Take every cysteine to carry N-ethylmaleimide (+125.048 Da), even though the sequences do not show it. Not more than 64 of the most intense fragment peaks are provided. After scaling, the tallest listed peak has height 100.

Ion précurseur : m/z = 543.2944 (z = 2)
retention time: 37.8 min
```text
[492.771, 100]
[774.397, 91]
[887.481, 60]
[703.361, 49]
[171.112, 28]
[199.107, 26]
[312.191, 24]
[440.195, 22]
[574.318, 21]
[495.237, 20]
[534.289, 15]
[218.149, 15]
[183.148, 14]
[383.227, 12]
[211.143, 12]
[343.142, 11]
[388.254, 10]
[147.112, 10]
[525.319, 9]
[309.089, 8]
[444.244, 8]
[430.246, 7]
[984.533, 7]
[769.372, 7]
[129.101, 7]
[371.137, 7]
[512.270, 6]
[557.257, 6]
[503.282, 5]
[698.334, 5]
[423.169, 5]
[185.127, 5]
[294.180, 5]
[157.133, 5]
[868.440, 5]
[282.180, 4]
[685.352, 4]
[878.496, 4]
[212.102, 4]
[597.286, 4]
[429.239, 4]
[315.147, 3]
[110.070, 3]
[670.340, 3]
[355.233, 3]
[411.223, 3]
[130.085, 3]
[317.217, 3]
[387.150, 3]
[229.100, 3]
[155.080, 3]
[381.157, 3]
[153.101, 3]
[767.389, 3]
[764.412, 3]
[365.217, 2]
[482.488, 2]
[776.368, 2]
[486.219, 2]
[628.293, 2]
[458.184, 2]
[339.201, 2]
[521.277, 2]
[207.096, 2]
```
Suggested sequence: TPLAEADAVAK (secure)
PTMs: none
Molecular formula: C47H80N12O17
Precursor mass error: -2.0 ppm
Explained intensity: 80%
Backbone bonds with an ion: 10 of 10
Fragment matches: 129.101 is y1-H2O, 130.085 is y1-NH3, 147.112 is y1, 157.133 is internal LA-CO, 171.112 is a2, 183.148 is internal PL-CO, 185.127 is internal LA, 199.107 is b2, 211.143 is internal PL, 218.149 is y2, 282.180 is internal PLA, 294.180 is b3-H2O, 312.191 is b3, 317.217 is y3, 355.233 is a4, 365.217 is b4-H2O, 383.227 is b4, 387.150 is internal AEAD, 388.254 is y4, 411.223 is internal PLAE, 444.244 is y9^2, 492.771 is y10^2, 503.282 is y5, 512.270 is b5, 534.289 is precursor-H2O^2, 574.318 is y6, 597.286 is internal PLAEAD, 670.340 is a7, 685.352 is y7-H2O, 698.334 is b7, 703.361 is y7, 769.372 is b8, 774.397 is y8, 868.440 is b9, 887.481 is y9, 984.533 is y10

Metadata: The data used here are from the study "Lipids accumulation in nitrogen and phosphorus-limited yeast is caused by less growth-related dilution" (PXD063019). The study's record names Yarrowia lipolytica and Rhodotorula toruloides. Experimental condition: strain: IFO0880; material: cells; method: label-free data-dependent acquisition, Orbitrap Fusion Lumos. The peptides result from digestion with trypsin. Which fragmentation method? HCD.